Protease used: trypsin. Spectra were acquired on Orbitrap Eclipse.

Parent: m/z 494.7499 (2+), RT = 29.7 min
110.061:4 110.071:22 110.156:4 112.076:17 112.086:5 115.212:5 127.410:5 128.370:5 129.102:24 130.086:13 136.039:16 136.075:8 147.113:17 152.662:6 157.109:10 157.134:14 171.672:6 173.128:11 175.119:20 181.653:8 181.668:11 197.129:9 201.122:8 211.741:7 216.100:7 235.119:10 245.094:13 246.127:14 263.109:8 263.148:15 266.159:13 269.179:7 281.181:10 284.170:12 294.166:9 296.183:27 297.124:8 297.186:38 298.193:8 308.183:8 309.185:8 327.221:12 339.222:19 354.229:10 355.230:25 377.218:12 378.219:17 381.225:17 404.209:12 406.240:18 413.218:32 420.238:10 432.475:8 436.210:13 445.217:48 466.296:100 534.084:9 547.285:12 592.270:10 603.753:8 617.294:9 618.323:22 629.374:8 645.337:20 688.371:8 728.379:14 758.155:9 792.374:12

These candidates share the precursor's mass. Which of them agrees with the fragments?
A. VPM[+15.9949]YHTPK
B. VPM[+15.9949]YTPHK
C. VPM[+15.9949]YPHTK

The answer is VPM[+15.9949]YTPHK, option B. Matched b and y fragment ions: 5 for A, 7 for B and 5 for C.

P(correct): 99%
Ions assigned:
- 445.217: y7(2+)
- 413.218: y7-CH4SO(2+)
- 129.102: y1-H2O
- 110.071: imm. H
- 645.337: y5
- 381.225: y3
- 147.113: y1
- 728.379: y6-CH4SO
- 130.086: y1-NH3
- 436.210: y7-H2O(2+)
- 284.170: y2
- 792.374: y6
- 197.129: b2
- 136.075: imm. Y